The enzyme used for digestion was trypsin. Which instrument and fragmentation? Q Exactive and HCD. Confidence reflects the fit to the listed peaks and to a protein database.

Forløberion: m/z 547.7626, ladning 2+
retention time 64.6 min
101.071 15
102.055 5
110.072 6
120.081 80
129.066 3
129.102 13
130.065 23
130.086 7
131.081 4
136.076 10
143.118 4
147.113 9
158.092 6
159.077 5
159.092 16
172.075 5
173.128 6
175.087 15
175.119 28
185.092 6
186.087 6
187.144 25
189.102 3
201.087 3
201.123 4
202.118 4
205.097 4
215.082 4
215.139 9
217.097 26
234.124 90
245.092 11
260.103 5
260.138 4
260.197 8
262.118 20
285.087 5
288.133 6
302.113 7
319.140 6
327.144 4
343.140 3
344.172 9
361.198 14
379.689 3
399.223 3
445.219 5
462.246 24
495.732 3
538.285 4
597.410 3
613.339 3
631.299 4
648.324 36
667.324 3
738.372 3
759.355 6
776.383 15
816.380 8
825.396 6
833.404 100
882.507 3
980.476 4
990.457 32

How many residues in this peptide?
A total of 8 residues.

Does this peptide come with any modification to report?
No.

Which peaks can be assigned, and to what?
y1+ +R = 175.119, y2+ +W = 361.198, y3+ +T = 462.246, y4+ +W = 648.324, y5+ +Q = 776.383, y6+ +G = 833.404, y7+ +F = 980.476, b2+ +NF = 262.118, b3+ +G = 319.140, y1-NH3+ = 158.092, y2-NH3+ = 344.172, y3-NH3+ = 445.219, y4-NH3+ = 631.299, y5-NH3+ = 759.355, y5-H2O++ = 379.689, y6-NH3+ = 816.380, b2-NH3+ = 245.092, b3-NH3+ = 302.113, a2+ = 234.124, int GQ = 186.087, int FG = 205.097, int WT-CO = 260.138, int WT = 288.133, imm. Q = 101.071, imm. F = 120.081, imm. W = 159.092

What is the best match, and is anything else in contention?
NFGQWTWR
Reliability: 99%

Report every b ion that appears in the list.
b2 and b3.